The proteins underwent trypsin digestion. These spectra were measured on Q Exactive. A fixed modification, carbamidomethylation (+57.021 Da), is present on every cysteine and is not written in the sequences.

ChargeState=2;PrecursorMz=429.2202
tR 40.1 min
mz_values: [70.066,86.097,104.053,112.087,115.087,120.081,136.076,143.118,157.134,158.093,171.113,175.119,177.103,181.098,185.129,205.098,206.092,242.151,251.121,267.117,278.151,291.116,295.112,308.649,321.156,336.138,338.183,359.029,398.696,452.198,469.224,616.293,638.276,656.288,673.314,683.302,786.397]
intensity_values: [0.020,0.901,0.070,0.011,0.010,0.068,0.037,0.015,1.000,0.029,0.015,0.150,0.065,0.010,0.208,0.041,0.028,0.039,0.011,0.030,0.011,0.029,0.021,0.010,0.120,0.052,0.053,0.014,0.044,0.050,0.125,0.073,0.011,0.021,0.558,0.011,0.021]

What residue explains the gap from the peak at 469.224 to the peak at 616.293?
Gap 147.069: phenylalanine (F), residue mass 147.068.

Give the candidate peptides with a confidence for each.
ALGFMYR
Posterior probability: 99%
Lower-ranked matches: -

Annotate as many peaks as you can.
{"imm. L/I": 86.10, "imm. M": 104.05, "imm. R-NH3": 112.09, "imm. F": 120.08, "imm. Y": 136.08, "int. LG-CO": 143.12, "a2": 157.13, "y1-NH3": 158.09, "int. LG": 171.11, "y1": 175.12, "int. GF-CO": 177.10, "b2": 185.13, "int. GF": 205.10, "b3": 242.15, "int. MY-CO": 267.12, "int. MY": 295.11, "y4^2": 308.65, "y2-NH3": 321.16, "int. GFM": 336.14, "y2": 338.18, "y3-NH3": 452.20, "y3": 469.22, "y4": 616.29, "y5-NH3": 656.29, "y5": 673.31, "y6": 786.40}